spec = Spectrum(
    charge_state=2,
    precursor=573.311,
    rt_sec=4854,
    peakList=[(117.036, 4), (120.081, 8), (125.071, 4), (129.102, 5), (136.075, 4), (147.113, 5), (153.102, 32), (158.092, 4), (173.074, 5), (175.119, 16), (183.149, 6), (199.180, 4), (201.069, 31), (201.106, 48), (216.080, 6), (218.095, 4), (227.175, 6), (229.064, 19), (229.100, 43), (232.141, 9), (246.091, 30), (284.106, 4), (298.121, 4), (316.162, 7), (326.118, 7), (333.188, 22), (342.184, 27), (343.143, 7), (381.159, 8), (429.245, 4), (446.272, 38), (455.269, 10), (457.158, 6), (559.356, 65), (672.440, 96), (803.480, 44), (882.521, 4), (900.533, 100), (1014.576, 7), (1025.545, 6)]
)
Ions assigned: 175.119 (y1); 232.141 (y2); 333.188 (y3); 446.272 (y4); 559.356 (y5); 672.440 (y6); 803.480 (y7); 900.533 (y8); 1014.576 (y9); 246.091 (b2); 343.143 (b3); 158.092 (y1-NH3); 316.162 (y3-NH3); 429.245 (y4-NH3); 882.521 (y8-H2O); 229.064 (b2-NH3); 326.118 (b3-NH3); 457.158 (b4-NH3); 218.095 (a2); 199.180 (internal LL-CO); 201.106 (internal PM-CO); 227.175 (internal LL); 229.100 (internal PM); 342.184 (internal PML); 455.269 (internal PMLL)
Possible peptides:
#1 MNPMLLLTGR, firm
Elemental formula: C49H88N14O13S2
Monoisotopic mass: 1144.6097 Da
Matched intensity: 83%
Protein match: Alcohol dehydrogenase 1A (ADH1A, P07327)
Order not fixed by the main ion series: none

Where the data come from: The sample material stems from Homo sapiens. Fragmentation = HCD.